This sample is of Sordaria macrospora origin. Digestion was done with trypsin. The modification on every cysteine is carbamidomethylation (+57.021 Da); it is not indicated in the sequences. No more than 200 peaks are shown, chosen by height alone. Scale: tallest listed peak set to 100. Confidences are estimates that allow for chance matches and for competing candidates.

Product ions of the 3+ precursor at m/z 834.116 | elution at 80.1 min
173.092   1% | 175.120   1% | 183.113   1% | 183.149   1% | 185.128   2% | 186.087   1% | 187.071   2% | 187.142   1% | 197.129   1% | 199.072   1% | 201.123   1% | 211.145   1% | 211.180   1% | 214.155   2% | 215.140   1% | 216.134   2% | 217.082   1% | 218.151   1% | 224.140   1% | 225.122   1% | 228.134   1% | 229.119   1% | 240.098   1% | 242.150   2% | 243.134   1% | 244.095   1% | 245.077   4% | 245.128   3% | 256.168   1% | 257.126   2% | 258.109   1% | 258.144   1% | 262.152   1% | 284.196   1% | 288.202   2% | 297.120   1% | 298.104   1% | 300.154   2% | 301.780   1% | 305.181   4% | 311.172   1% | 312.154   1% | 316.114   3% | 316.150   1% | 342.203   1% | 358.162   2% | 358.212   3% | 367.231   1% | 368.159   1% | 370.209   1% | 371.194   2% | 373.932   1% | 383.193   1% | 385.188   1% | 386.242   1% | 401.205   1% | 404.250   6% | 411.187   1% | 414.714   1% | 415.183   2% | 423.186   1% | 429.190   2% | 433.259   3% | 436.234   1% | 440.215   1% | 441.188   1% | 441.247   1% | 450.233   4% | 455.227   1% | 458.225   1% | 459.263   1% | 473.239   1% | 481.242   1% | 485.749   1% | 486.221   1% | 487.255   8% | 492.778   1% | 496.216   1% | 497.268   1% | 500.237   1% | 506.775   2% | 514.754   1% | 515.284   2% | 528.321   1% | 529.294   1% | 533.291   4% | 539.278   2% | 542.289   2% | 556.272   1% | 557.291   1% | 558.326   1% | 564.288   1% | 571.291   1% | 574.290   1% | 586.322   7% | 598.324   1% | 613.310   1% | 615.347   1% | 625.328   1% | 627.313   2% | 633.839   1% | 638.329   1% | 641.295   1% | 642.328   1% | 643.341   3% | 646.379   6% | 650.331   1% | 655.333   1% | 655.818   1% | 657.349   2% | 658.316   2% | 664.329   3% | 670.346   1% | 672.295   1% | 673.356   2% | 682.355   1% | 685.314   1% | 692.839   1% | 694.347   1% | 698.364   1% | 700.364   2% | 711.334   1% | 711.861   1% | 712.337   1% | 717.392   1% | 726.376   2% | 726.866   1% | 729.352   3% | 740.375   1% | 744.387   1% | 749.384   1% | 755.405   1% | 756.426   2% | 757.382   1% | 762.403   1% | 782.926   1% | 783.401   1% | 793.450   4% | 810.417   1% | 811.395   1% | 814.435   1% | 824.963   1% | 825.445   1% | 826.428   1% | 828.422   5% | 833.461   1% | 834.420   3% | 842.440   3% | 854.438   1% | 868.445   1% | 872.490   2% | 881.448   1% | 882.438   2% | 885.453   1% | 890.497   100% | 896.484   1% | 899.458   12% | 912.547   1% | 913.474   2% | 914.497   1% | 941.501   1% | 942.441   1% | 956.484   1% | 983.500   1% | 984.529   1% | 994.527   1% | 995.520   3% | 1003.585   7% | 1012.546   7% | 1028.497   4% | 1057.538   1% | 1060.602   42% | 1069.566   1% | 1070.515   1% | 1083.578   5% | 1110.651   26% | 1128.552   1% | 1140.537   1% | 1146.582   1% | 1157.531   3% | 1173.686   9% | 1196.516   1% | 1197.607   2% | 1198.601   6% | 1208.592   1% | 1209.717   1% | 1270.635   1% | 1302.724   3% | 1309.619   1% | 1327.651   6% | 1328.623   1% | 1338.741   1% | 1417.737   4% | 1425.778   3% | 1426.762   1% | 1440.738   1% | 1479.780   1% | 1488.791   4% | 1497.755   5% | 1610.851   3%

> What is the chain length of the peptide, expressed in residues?
It contains 24 residues.

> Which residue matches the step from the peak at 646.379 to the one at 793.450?
The step is 147.071; phenylalanine (F) has residue mass 147.068 and matches it.

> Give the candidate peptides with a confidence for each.
1. AVSKEQGQALADELGIPFLEVSAK (99%)

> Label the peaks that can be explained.
218.15 [y2], 305.18 [y3], 404.25 [y4], 533.29 [y5], 646.38 [y6], 793.45 [y7], 890.50 [y8], 1003.59 [y9], 1060.60 [y10], 1173.69 [y11], 1302.72 [y12], 1488.79 [y14], 258.14 [b3], 386.24 [b4], 515.28 [b5], 643.34 [b6], 700.36 [b7], 828.42 [b8], 414.71 [b8(2+)], 899.46 [b9], 450.23 [b9(2+)], 1012.55 [b10], 506.78 [b10(2+)], 1083.58 [b11], 542.29 [b11(2+)], 1198.60 [b12], 1327.65 [b13], 664.33 [b13(2+)], 1440.74 [b14], 1497.76 [b15], 749.38 [b15(2+)], 1610.85 [b16], 984.53 [b19(2+)], 201.12 [y2-17], 872.49 [y8-18], 497.27 [b5-18], 625.33 [b6-18], 682.36 [b7-18], 810.42 [b8-18], 811.40 [b8-17], 881.45 [b9-18], 882.44 [b9-17], 994.53 [b10-18], 995.52 [b10-17], 655.82 [b13-17(2+)], 711.86 [b14-18(2+)], 740.38 [b15-18(2+)], 615.35 [a6], 183.15 [internal-IP-28], 185.13 [internal-AL], 186.09 [internal-QG], 187.07 [internal-AD], 211.15 [internal-IP], 215.14 [internal-EL-28], 216.13 [internal-SK], 217.08 [internal-DE-28], 225.12 [internal-EL-18], 229.12 [internal-EV], 240.10 [internal-EQ-18], 243.13 [internal-EL], 245.08 [internal-DE], 245.13 [internal-PF], 257.13 [internal-GQA], 258.11 [internal-EQ], 284.20 [internal-LGI], 298.10 [internal-ADE-18], 300.15 [internal-LAD], 316.11 [internal-ADE], 316.15 [internal-EVS], 342.20 [internal-LEV], 358.16 [internal-DEL], 358.21 [internal-IPF], 370.21 [internal-GQAL], 371.19 [internal-ALAD], 415.18 [internal-DELG], 473.24 [internal-SKEQ], 487.26 [internal-PFLE], 586.32 [internal-PFLEV], 673.36 [internal-PFLEVS]
Likely co-fragmented peptide: QLSEVPTPSVILDLR [z=2] - 175.12 [y1], 242.15 [b2], 288.20 [y2], 458.23 [b4], 557.29 [b5], 912.55 [y8], 1110.65 [y10], 1209.72 [y11]